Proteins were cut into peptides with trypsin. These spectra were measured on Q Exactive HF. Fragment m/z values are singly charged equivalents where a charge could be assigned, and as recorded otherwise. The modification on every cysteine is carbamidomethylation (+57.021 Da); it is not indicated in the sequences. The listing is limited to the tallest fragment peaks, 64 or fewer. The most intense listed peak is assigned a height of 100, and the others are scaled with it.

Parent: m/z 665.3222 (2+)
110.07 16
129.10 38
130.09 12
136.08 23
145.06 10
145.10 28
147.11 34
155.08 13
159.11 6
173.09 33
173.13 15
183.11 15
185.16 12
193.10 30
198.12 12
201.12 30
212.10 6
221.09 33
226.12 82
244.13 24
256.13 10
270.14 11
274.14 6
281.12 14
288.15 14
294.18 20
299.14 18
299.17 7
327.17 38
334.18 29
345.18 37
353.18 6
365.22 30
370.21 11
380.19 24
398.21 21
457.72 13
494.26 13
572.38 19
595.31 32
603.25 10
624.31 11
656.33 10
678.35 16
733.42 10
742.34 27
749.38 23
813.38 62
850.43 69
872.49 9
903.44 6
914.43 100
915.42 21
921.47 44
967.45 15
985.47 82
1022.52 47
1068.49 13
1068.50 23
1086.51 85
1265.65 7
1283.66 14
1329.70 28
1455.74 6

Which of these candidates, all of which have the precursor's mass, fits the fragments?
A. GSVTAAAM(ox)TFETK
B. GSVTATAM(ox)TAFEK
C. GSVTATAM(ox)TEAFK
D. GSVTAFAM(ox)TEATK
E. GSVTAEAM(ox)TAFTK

The answer is C. b and y ions that find a matching peak: 8 for A, 12 for B, 14 for C, 8 for D and 8 for E.

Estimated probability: 0.99
Marked peaks: 129.10 is y1-H2O, 130.09 is y1-NH3, 145.06 is b2, 145.10 is internal TA-CO, 147.11 is y1, 155.08 is internal TA-H2O, 173.09 is internal TA, 173.13 is internal VT-CO, 183.11 is internal VT-H2O, 201.12 is internal VT, 226.12 is b3-H2O, 244.13 is b3, 256.13 is internal TAT-H2O, 270.14 is internal SVT-H2O, 274.14 is internal TAT, 288.15 is internal SVT, 294.18 is y2, 327.17 is b4-H2O, 345.18 is b4, 365.22 is y3, 398.21 is b5-H2O, 457.72 is y8 2+, 494.26 is y4, 595.31 is y5, 678.35 is y6-CH4SO, 742.34 is y6, 749.38 is y7-CH4SO, 813.38 is y7, 850.43 is y8-CH4SO, 914.43 is y8, 921.47 is y9-CH4SO, 967.45 is y9-H2O, 985.47 is y9, 1022.52 is y10-CH4SO, 1068.50 is y10-H2O, 1086.51 is y10